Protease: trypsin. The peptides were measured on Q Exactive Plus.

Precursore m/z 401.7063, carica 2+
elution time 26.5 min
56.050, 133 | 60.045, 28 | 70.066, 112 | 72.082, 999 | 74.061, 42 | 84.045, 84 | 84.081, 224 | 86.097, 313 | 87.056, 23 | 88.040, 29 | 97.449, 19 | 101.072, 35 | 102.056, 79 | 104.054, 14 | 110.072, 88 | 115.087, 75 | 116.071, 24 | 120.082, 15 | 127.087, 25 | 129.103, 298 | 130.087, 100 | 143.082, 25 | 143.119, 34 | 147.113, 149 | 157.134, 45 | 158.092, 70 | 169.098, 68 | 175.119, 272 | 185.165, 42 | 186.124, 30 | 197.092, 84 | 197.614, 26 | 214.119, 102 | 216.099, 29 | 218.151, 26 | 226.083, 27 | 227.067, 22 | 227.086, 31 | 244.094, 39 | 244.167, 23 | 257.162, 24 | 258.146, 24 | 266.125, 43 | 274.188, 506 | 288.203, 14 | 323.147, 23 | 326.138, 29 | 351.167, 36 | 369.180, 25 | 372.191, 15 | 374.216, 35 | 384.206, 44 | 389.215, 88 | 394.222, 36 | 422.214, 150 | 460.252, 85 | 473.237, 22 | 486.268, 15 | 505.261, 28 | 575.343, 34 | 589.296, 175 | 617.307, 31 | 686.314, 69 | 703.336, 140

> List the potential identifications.
1) VNEADVR: 0.99

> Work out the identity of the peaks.
72.082 V immonium, 84.045 E-H2O immonium, 87.056 N immonium, 88.040 D immonium, 102.056 E immonium, 158.092 y1-NH3, 175.119 y1, 186.124 a2, 197.092 b2-NH3, 214.119 b2, 216.099 NE-CO internal, 226.083 NE-H2O internal, 244.094 NE internal, 257.162 y2-NH3, 274.188 y2, 326.138 b3-NH3, 372.191 y3-NH3, 389.215 y3, 460.252 y4, 589.296 y5, 686.314 y6-NH3, 703.336 y6

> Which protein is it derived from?
Disks large homolog 1 (Dlg1, Q811D0), residues 279 to 285.

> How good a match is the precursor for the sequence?
Taking 401.7063 as the calculated m/z, the error equals 0.0 ppm.

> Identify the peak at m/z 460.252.
You are looking at y4 at m/z 460.252, which corresponds to the last 4 residues (ADVR), charge 1+.

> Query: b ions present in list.
b2.